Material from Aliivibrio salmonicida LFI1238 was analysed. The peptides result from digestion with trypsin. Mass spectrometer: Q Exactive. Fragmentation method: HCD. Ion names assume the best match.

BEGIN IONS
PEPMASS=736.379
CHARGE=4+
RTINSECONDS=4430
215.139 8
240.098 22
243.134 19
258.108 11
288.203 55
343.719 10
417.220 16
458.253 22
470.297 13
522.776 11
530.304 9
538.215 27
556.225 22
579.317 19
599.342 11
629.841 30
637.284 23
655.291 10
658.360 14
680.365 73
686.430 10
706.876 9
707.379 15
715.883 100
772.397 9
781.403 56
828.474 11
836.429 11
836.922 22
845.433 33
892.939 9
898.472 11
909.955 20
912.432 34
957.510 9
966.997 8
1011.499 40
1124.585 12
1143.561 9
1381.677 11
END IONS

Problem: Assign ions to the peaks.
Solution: [(288.20, "y2+ +IR"), (686.43, "y5+ +RIE"), (343.72, "y5++"), (458.25, "y8++ +GGD"), (522.78, "y9++ +E"), (579.32, "y10++ +L"), (629.84, "y11++ +T"), (680.37, "y12++ +T"), (715.88, "y13++ +A"), (781.40, "y14++ +M"), (845.43, "y15++ +Q"), (909.96, "y16++ +E"), (556.23, "b5+"), (655.29, "b6+ +V"), (912.43, "b8+ +KE"), (1011.50, "b9+ +V"), (1124.59, "b10+ +L"), (1381.68, "b12+ +EQ"), (898.47, "y8-NH3+"), (706.88, "y13-H2O++"), (772.40, "y14-H2O++"), (836.43, "y15-H2O++"), (836.92, "y15-NH3++"), (538.22, "b5-H2O+"), (637.28, "b6-H2O+"), (215.14, "int TL"), (240.10, "int EQ-H2O"), (243.13, "int LE"), (258.11, "int EQ"), (470.30, "int KEVL"), (707.38, "y13-H2O++ iso1")]

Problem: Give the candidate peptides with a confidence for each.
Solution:
#1 [Gln->pyro-Glu]-QVEDTVKEVLEQMATTLEGGDRIEIR, probability 99%

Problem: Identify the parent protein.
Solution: Integration host factor subunit beta (ihfB, B6EIY1), residues 21 to 46.

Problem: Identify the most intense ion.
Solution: The ion at m/z 715.883 is y13++, corresponding to the last 13 residues (ATTLEGGDRIEIR), charge 2+.

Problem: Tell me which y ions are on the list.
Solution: y2, y5, y8, y9, y10, y11, y12, y13, y14, y15 and y16.

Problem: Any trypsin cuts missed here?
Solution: 2 found, after K7 and R22.